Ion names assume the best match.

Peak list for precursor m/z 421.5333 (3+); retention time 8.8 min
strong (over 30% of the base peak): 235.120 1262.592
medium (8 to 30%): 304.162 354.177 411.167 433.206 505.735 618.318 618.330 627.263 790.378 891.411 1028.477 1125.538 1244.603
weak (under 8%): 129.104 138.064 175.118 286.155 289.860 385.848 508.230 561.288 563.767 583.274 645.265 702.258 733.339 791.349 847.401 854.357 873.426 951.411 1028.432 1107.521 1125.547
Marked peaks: 175.118 (y1 +R) | 304.162 (y2 +E) | 433.206 (y3 +E) | 561.288 (y4 +K) | 618.318 (y5 +G) | 733.339 (y6 +D) | 790.378 (y7 +G) | 891.411 (y8 +T) | 1028.477 (y9 +H) | 1125.538 (y10 +P) | 235.120 (b2 +HP) | 645.265 (b6) | 286.155 (y2-H2O) | 873.426 (y8-H2O) | 505.735 (y9-H2O(2+)) | 1107.521 (y10-H2O) | 354.177 (b3-H2O) | 627.263 (b6-H2O) | 1262.592 (prec) | 411.167 (int. HTGD)
Putative IDs:
- HPHTGDGKEER: near certain, 99%
Mods: none
Monoisotopic mass: 1261.5800 Da
Error: -1.5 ppm
Explained intensity: 83%
Bonds covered: 10 of 10
Stretches of unproven order: none

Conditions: The digestion used trypsin.